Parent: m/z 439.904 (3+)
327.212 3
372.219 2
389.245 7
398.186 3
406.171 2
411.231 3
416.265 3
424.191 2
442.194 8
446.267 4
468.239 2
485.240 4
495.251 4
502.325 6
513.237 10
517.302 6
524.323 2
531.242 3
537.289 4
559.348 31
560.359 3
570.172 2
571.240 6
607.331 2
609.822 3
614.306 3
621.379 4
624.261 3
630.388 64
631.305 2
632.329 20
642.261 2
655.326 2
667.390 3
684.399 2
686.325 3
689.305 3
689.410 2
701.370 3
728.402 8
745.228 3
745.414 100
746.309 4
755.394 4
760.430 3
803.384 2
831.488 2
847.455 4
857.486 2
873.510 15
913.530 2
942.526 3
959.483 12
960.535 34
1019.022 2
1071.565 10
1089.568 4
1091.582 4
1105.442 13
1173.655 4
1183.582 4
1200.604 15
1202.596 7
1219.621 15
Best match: VEESKDAGIRTL
Reliability: firm
Mods: none | Monoisotopic mass: 1316.6936 Da | Matched intensity: 59% | Bond coverage: 9 of 11 | Protein match: Synaptosomal-associated protein 25 (Snap25, P60879) | Order taken from the database: R10-L12
What each peak is:
327.212 3 internal GIR
372.219 2 y3-17
389.245 7 y3
398.186 3 ?
406.171 2 ?
411.231 3 ?
416.265 3 ?
424.191 2 ?
442.194 8 ?
446.267 4 ?
468.239 2 ?
485.240 4 ?
495.251 4 ?
502.325 6 y4
513.237 10 ?
517.302 6 ?
524.323 2 ?
531.242 3 ?
537.289 4 ?
559.348 31 y5
560.359 3 ?
570.172 2 ?
571.240 6 ?
607.331 2 ?
609.822 3 y11^2+
614.306 3 ?
621.379 4 ?
624.261 3 ?
630.388 64 y6
631.305 2 ?
632.329 20 ?
642.261 2 ?
655.326 2 ?
667.390 3 ?
684.399 2 ?
686.325 3 ?
689.305 3 ?
689.410 2 ?
701.370 3 ?
728.402 8 y7-17
745.228 3 ?
745.414 100 y7
746.309 4 ?
755.394 4 ?
760.430 3 ?
803.384 2 ?
831.488 2 ?
847.455 4 ?
857.486 2 ?
873.510 15 y8
913.530 2 ?
942.526 3 y9-18
959.483 12 ?
960.535 34 y9
1019.022 2 ?
1071.565 10 y10-18
1089.568 4 y10
1091.582 4 ?
1105.442 13 ?
1173.655 4 ?
1183.582 4 ?
1200.604 15 y11-18
1202.596 7 ?
1219.621 15 ?

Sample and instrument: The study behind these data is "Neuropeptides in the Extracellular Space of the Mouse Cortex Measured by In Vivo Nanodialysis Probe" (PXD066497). Sample species: Mus musculus. The peptides under study were measured in the absence of a protease digestion step. Data acquired on timsTOF Pro.